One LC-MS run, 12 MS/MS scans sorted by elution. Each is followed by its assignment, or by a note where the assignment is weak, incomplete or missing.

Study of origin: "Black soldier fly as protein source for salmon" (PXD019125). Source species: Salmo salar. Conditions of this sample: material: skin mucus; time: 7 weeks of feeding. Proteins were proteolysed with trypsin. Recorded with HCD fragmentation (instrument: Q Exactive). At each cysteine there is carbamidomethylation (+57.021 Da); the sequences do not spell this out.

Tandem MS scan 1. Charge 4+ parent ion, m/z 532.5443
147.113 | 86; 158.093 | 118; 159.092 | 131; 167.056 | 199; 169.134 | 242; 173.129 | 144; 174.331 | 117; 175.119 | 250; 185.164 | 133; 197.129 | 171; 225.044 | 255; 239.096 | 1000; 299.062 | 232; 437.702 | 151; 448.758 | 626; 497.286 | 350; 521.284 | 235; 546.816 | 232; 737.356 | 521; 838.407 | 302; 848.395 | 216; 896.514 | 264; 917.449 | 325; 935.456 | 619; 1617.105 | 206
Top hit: KFGKHGGAIPVVPTSEFQAR as its M+1 isotope
How sure: 0.90
Marked peaks:
| m/z | ion |
|---|---|
| 158.09 | y1-17 |
| 169.13 | internal PV-28 |
| 175.12 | y1 |
| 197.13 | internal PV |
| 448.76 | b9^2+ |
| 497.29 | b10^2+ |
| 521.28 | y4 |
| 546.82 | b11^2+ |
| 737.36 | y6 |
| 838.41 | y7 |
| 896.51 | b9 |
| 917.45 | y8-18 |
| 935.46 | y8 |

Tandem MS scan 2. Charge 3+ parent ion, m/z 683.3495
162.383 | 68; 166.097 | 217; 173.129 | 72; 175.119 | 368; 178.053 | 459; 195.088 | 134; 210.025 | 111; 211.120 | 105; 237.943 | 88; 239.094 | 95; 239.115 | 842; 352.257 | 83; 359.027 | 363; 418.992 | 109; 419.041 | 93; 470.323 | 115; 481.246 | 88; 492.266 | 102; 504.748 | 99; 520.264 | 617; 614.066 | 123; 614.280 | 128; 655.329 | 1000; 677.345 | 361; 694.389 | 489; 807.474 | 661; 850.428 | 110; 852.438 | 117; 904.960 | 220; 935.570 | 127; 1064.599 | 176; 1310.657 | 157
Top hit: HTPSDKADMEKLGYSLVR as its M+1 isotope
How sure: 0.90
Marked peaks:
| m/z | ion |
|---|---|
| 175.12 | y1 |
| 211.12 | a2 |
| 239.12 | b2 |
| 614.28 | internal PSDKAD |
| 677.35 | prec-17^3+ |
| 694.39 | y6 |
| 807.47 | y7 |
| 904.96 | y16^2+ |
| 935.57 | y8 |
| 1064.60 | y9 |
| 1310.66 | y11 |

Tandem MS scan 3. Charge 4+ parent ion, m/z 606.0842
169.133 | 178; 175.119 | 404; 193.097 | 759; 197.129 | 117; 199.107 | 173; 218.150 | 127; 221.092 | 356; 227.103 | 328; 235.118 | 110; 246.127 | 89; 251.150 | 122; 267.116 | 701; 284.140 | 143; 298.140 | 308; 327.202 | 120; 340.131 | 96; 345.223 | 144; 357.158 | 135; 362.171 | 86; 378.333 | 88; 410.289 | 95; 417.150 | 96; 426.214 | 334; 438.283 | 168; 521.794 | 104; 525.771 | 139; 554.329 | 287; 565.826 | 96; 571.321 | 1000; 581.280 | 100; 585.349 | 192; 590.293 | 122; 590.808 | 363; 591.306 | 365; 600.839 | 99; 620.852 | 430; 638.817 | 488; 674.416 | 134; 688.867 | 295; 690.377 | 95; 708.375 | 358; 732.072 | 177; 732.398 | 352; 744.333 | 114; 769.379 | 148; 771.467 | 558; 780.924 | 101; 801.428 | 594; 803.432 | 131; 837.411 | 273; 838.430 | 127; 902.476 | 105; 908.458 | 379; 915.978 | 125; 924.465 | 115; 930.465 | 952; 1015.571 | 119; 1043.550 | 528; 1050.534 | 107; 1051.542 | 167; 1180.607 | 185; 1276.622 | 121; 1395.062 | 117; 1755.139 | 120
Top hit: RPIAFTDEIHPVCLPTKQVAK as its M+1 isotope
How sure: 0.98
Marked peaks:
| m/z | ion |
|---|---|
| 175.12 | b3-18^2+ |
| 218.15 | y2 |
| 327.20 | internal PTK |
| 357.16 | internal PVC |
| 410.29 | a4 |
| 438.28 | b4 |
| 554.33 | internal PTKQV |
| 585.35 | b5 |
| 590.81 | b10^2+ |
| 591.31 | b10^2+ isotope |
| 620.85 | y11^2+ |
| 674.42 | y6 |
| 688.87 | b12^2+ |
| 771.47 | y7 |
| 801.43 | b7 |
| 902.48 | a8 |
| 924.47 | b16^2+ |
| 930.47 | b8 |
| 1043.55 | b9 |
| 1180.61 | b10 |

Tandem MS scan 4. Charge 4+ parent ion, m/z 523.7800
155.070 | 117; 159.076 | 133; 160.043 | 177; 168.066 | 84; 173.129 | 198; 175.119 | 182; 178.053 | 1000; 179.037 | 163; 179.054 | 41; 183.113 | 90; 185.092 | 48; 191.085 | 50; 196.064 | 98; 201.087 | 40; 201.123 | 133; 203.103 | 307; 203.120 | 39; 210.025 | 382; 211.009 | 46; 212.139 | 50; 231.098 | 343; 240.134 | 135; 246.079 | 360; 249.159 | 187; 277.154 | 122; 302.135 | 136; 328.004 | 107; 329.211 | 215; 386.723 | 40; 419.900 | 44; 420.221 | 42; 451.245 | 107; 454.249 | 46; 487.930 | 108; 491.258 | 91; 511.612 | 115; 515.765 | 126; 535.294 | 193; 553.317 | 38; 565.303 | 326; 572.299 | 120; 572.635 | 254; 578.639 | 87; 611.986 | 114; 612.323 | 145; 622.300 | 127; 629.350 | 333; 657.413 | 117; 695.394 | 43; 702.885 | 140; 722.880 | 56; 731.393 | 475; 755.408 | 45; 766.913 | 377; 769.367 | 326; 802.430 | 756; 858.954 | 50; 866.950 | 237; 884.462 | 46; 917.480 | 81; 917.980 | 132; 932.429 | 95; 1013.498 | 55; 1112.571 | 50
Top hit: GTVTEAAGFKVEEDVNRLR as its M+1 isotope
How sure: 0.90
Marked peaks:
| m/z | ion |
|---|---|
| 159.08 | b2 |
| 173.13 | internal TV-28 |
| 175.12 | y1 |
| 183.11 | internal TV-18 |
| 201.09 | internal EA |
| 201.12 | internal TV |
| 203.10 | internal TE-28 |
| 231.10 | internal TE |
| 240.13 | b3-18 |
| 302.14 | internal TEA |
| 329.21 | y5^2+ |
| 386.72 | y6^2+ |
| 419.90 | y10^3+ |
| 451.25 | y7^2+ |
| 487.93 | y12^3+ |
| 511.61 | y13^3+ |
| 515.77 | y8^2+ |
| 535.29 | y14^3+ |
| 565.30 | y9^2+ |
| 611.99 | y16^3+ |
| 612.32 | y16^3+ isotope |
| 629.35 | y10^2+ |
| 657.41 | y5 |
| 702.89 | y11^2+ |
| 722.88 | y12-17^2+ |
| 731.39 | y12^2+ |
| 755.41 | y6-17 |
| 766.91 | y13^2+ |
| 802.43 | y14^2+ |
| 866.95 | y15^2+ |
| 884.46 | y7-17 |
| 917.48 | y16^2+ |
| 917.98 | y16^2+ isotope |
| 1013.50 | y8-17 |
| 1112.57 | y9-17 |

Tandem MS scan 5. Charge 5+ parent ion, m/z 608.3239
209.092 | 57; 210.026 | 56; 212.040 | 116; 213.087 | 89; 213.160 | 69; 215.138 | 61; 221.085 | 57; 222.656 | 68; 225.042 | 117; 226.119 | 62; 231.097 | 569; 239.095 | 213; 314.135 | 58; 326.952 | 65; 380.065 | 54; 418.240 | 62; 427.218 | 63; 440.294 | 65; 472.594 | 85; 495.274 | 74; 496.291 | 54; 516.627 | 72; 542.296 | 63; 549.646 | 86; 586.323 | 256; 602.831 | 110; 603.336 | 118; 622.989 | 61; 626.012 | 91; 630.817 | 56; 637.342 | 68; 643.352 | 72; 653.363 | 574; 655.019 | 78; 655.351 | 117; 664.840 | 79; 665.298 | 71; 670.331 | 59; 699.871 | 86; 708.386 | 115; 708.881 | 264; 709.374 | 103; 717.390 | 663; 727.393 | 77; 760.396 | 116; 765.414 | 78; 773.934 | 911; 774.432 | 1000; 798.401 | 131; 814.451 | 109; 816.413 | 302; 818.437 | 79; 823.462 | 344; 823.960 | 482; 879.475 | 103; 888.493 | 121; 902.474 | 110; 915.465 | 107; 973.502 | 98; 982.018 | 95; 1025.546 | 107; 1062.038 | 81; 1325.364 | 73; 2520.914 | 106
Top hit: TETLNQEVASSTEVLQTSKSEISEIRR as its M+2 isotope
How sure: 0.80
Alternatives: TETLN(+0.98)QEVASSTEVLQTSKSEISEIRR as its M+1 isotope (confidence 0.05)
The 1 Da shift has two readings: isotope or deamidation.
Marked peaks (top candidate):
| m/z | ion |
|---|---|
| 213.09 | b2-18 |
| 213.16 | internal VL |
| 215.14 | internal TL |
| 222.66 | y3^2+ |
| 231.10 | b2 |
| 314.14 | b3-18 |
| 427.22 | b4-18 |
| 495.27 | y8^2+ |
| 602.83 | y10^2+ |
| 603.34 | y10^2+ isotope |
| 626.01 | y16^3+ |
| 643.35 | y5-17 |
| 653.36 | y11^2+ |
| 655.02 | y17^3+ |
| 655.35 | y17^3+ isotope |
| 708.39 | y12-18^2+ |
| 708.88 | y12-17^2+ |
| 717.39 | y12^2+ |
| 765.41 | y13-17^2+ |
| 773.93 | y13^2+ |
| 774.43 | y13^2+ isotope |
| 814.45 | y14-18^2+ |
| 823.46 | y14^2+ |
| 823.96 | y14^2+ isotope |
| 879.48 | y15-17^2+ |
| 973.50 | y17-17^2+ |
| 982.02 | y17^2+ |
| 1025.55 | y18^2+ |

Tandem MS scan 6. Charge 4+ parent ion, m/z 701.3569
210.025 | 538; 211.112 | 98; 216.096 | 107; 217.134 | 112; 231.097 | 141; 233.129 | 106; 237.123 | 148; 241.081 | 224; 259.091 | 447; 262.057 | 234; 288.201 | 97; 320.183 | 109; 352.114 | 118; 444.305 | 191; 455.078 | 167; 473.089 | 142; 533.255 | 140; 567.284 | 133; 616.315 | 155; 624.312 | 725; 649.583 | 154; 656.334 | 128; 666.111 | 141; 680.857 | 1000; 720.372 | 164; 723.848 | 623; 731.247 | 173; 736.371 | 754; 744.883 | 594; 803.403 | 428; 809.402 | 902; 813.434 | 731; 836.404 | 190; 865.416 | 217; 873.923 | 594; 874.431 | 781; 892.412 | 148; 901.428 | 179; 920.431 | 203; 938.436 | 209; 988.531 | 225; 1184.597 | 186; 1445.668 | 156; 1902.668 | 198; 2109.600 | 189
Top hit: IAKLEEELEEEQLNTEMVNDRLR as its M+1 isotope
How sure: 0.90
Marked peaks:
| m/z | ion |
|---|---|
| 216.10 | internal NT |
| 231.10 | internal TE |
| 241.08 | internal EE-18 |
| 259.09 | internal EE |
| 288.20 | y2 |
| 444.31 | y3 |
| 567.28 | y9^2+ |
| 624.31 | y10^2+ |
| 680.86 | y11^2+ |
| 736.37 | y12-17^2+ |
| 744.88 | y12^2+ |
| 809.40 | y13^2+ |
| 813.43 | b7 |
| 865.42 | y14-17^2+ |
| 873.92 | y14^2+ |
| 874.43 | y14^2+ isotope |
| 938.44 | y15^2+ |
| 1184.60 | b10 |

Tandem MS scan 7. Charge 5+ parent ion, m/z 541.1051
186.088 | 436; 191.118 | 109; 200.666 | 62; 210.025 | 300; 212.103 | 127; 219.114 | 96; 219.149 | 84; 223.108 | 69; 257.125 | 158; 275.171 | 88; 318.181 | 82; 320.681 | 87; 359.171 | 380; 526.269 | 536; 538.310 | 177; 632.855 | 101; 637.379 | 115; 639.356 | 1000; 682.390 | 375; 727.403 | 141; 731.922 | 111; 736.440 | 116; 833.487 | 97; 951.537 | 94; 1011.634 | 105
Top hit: ANAFVAELKGLDPARVNVPVIGGHAGK as its M+1 isotope
How sure: 0.60
Marked peaks:
| m/z | ion |
|---|---|
| 186.09 | b2 |
| 191.12 | internal AF-28 |
| 219.11 | internal AF |
| 257.13 | b3 |
| 275.17 | y3 |
| 318.18 | internal AFV |
| 526.27 | y6 |
| 538.31 | internal PARVN |
| 637.38 | internal PARVNV |
| 639.36 | y7 |

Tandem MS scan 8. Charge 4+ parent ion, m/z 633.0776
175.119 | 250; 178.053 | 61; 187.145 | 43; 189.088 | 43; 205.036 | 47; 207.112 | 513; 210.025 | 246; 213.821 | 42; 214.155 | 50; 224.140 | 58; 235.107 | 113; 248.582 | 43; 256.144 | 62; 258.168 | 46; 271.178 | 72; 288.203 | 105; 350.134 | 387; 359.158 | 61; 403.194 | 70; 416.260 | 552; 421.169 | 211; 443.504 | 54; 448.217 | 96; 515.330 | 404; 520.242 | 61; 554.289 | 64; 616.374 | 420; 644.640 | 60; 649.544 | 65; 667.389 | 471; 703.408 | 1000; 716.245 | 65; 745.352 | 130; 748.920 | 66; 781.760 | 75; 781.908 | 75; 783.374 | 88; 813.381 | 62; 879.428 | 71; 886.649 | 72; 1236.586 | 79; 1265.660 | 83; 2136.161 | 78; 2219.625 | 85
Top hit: AYDAVKDDSWLKGDFISTVQLR as its M+2 isotope
How sure: 0.90
Marked peaks:
| m/z | ion |
|---|---|
| 175.12 | y1 |
| 189.09 | internal ST |
| 207.11 | a2 |
| 235.11 | b2 |
| 258.17 | y4^2+ |
| 271.18 | y2-17 |
| 288.20 | y2 |
| 350.13 | b3 |
| 359.16 | internal KDD |
| 416.26 | y3 |
| 421.17 | b4 |
| 448.22 | internal KGDF |
| 515.33 | y4 |
| 520.24 | b5 |
| 616.37 | y5 |
| 703.41 | y6 |
| 745.35 | b7-18 |

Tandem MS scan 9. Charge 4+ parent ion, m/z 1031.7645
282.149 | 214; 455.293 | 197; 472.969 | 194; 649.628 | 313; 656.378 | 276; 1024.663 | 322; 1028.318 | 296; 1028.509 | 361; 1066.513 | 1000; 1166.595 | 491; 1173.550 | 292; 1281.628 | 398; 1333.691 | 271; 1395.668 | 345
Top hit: LMNAYSKVQAAVGPMTESLGEGQGQAAKDYIEELQGNPK as its M+1 isotope
How sure: 0.60
Marked peaks:
| m/z | ion |
|---|---|
| 656.38 | y6 |
| 1066.51 | y20^2+ |
| 1166.60 | y22^2+ |
| 1173.55 | b23-17^2+ |
| 1281.63 | y24^2+ |
| 1333.69 | b13 |
| 1395.67 | y26^2+ |

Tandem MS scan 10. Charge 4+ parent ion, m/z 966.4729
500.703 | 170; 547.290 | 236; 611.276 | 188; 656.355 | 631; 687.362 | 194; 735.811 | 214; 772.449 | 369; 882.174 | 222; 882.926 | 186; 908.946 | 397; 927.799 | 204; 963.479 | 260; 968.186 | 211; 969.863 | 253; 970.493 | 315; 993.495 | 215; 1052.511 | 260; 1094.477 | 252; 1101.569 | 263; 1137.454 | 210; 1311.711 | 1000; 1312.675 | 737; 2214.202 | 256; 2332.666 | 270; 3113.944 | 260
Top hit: IDKSDYMVGSYGPRPNEYDFLTPLEEAPKGMLAR as its M+3 isotope
How sure: 0.60
Marked peaks:
| m/z | ion |
|---|---|
| 656.36 | y12^2+ |
| 772.45 | y7 |
| 1094.48 | b19^2+ |
| 1101.57 | y10 |
| 1311.71 | y12 |

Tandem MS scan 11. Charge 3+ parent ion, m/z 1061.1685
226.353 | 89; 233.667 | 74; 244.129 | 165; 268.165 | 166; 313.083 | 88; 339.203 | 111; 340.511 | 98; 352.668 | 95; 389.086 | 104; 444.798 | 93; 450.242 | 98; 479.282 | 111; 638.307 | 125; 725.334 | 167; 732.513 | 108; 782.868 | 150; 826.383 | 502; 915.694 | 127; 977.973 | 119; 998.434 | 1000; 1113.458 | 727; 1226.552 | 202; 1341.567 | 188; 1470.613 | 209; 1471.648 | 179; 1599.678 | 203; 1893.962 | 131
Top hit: AITAAYVKDYEKNLEEDIDGDTSGMFQR as its M+2 isotope
How sure: 0.85
Marked peaks:
| m/z | ion |
|---|---|
| 244.13 | internal KD |
| 268.17 | b3-18 |
| 339.20 | b4-18 |
| 450.24 | y3 |
| 638.31 | y5 |
| 725.33 | y6 |
| 826.38 | y7 |
| 998.43 | y9 |
| 1113.46 | y10 |
| 1226.55 | y11 |
| 1341.57 | y12 |
| 1470.61 | y13 |

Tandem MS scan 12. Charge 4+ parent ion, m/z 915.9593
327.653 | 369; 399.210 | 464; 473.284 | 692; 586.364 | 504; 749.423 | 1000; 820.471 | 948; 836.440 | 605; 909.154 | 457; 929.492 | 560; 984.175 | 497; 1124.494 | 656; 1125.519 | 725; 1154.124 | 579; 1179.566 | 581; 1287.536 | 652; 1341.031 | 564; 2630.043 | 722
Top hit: MLETKWSLLQDQTTTRSNIDAMFEAYIANLR as its M+1 isotope
How sure: 0.55
Marked peaks:
| m/z | ion |
|---|---|
| 473.28 | y4 |
| 586.36 | y5 |
| 749.42 | y6 |
| 820.47 | y7 |